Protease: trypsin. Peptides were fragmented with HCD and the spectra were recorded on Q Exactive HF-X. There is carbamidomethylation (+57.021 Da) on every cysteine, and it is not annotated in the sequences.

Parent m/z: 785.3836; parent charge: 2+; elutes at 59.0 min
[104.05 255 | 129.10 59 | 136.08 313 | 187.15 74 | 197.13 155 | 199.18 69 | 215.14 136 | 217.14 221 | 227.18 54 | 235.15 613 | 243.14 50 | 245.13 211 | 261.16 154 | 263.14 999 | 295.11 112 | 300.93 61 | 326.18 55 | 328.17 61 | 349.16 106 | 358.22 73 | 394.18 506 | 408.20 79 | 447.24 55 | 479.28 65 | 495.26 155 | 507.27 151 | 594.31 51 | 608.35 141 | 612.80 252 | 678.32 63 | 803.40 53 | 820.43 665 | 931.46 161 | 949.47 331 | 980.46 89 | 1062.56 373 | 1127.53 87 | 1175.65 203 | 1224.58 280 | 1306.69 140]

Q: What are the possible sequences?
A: ITMPFEEQFWGGK [firm]

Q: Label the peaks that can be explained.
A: y10+ (1224.58); immonium M (104.05); y10++ (612.80); b2-H2O+ (197.13); y3+ (261.16); b2+ (215.14); y8+ (980.46); y9+ (1127.53); a2+ (187.15); y11++ (678.32); b3-H2O+ (328.17); y1-H2O+ (129.10); y4+ (447.24); y5+ (594.31)
Probably co-isolated: VYMLIEPDLSFNK, charge 2, m/z 784.91; its peaks: b2+ (263.14); b3+ (394.18); y4+ (495.26); b4+ (507.27); y5+ (608.35); y7+ (820.43); y8+ (949.47); y9+ (1062.56); y10+ (1175.65); y11+ (1306.69)